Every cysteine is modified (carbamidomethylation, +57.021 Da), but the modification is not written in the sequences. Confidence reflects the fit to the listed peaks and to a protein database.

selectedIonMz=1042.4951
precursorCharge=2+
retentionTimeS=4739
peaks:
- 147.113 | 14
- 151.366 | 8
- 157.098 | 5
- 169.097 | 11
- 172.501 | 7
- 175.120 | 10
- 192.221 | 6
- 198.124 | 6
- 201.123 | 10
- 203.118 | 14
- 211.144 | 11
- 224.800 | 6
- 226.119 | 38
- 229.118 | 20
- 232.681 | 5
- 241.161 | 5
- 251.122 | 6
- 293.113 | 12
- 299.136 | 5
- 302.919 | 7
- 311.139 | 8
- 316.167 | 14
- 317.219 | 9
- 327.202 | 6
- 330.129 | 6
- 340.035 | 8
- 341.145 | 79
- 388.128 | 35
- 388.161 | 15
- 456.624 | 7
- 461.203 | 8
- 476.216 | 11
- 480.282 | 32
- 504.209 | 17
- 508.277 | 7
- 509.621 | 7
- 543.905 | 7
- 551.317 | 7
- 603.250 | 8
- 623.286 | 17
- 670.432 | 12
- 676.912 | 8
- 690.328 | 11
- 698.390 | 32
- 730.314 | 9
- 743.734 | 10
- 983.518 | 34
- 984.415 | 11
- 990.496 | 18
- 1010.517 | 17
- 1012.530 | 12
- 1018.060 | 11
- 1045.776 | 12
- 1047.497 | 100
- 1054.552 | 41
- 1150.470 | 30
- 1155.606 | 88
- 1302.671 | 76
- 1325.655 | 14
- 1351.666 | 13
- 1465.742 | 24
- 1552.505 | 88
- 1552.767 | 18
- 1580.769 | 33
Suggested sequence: FMPQDYFTADAVFAYGIK [99%]
Precursor error: -0.2 ppm
Intensity explained: 40%
From protein: DUF2764 family protein (FUT82_04640, A0A0B7GUT4)
What each peak is: 1155.606 is y11, 341.145 is int(PQD), 1302.671 is y12, 1054.552 is y10, 983.518 is y9, 1580.769 is y14, 698.390 is y6, 480.282 is y4, 1465.742 is y13, 504.209 is int(PQDY), 147.113 is y1, 317.219 is y3, 551.317 is y5, 251.122 is a2

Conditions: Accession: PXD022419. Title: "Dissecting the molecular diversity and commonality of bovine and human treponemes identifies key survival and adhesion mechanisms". Comparative genomics of bovine digital dermatitis treponemes, human treponemes and a bovine gastrointestinal treponeme, supported by shotgun proteomics of the sequenced strains grown in routine culture. Proteomes were used to confirm expression of genes unique to bovine strains, such as the phosphate utilisation cluster and the mannuronic acid sugar pathway. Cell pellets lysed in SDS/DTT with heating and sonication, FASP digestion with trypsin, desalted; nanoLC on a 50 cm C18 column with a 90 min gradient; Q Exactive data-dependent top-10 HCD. Experimental condition: organism: Treponema phagedenis; material: cell pellet. The protein sample was treated with trypsin for digestion. Measurements were performed with Q Exactive as the instrument.